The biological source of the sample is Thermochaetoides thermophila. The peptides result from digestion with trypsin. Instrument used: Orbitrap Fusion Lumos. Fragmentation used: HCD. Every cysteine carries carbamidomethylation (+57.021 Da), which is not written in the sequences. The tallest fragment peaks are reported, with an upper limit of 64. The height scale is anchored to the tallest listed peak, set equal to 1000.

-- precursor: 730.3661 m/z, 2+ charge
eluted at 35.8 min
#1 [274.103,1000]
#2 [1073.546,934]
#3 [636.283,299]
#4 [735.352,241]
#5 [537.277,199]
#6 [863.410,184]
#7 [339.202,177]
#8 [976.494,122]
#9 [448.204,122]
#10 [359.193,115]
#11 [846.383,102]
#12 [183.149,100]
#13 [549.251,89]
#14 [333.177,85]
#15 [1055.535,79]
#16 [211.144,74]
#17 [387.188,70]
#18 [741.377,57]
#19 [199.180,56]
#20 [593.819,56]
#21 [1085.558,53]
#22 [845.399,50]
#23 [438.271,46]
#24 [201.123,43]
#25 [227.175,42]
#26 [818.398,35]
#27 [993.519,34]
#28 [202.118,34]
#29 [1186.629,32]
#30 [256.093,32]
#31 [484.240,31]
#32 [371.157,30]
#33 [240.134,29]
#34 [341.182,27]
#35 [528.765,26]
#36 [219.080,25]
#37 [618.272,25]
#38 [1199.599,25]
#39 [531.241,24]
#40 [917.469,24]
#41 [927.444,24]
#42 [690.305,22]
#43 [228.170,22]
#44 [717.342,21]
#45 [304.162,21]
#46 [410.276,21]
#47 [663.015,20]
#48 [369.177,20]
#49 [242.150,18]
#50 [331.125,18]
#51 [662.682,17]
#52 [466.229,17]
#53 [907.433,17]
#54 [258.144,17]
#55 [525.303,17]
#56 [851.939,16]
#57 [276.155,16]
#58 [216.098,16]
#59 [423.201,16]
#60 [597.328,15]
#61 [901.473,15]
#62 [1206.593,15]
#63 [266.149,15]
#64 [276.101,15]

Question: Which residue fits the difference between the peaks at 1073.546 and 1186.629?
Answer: The match is leucine or isoleucine (L/I): gap 113.083, residue mass 113.084.

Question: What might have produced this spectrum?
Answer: TGDLPLQVSTN[Deamidated]GEK [99%]

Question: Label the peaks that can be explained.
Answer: b3 274.10; y10 1073.55; y6 636.28; y7 735.35; y10++ 537.28; y8 863.41; internal PLQ 339.20; y9 976.49; y4 448.20; a4 359.19; y8-NH3 846.38; internal LP-CO 183.15; y5 549.25; y3 333.18; y10-H2O 1055.54; internal LP 211.14; b4 387.19; y11++ 593.82; y8-H2O 845.40; internal PLQV 438.27; y11 1186.63; b3-H2O 256.09; b5 484.24; y10-NH3++ 528.77; y6-H2O 618.27; y5-H2O 531.24; y7-H2O 717.34; b4-H2O 369.18; internal LQ 242.15; b5-H2O 466.23; y2-H2O 258.14; internal PLQVS 525.30; y2 276.16; y8-H2O++ 423.20; b6 597.33

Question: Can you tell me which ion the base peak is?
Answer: The identity of the m/z 274.103 peak is b3: the first 3 residues (TGD), charge 1+.

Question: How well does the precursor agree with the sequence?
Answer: The mass error is -1.7 ppm, as the calculated m/z is 730.3674.

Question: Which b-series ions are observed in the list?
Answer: b3, b4, b5 and b6.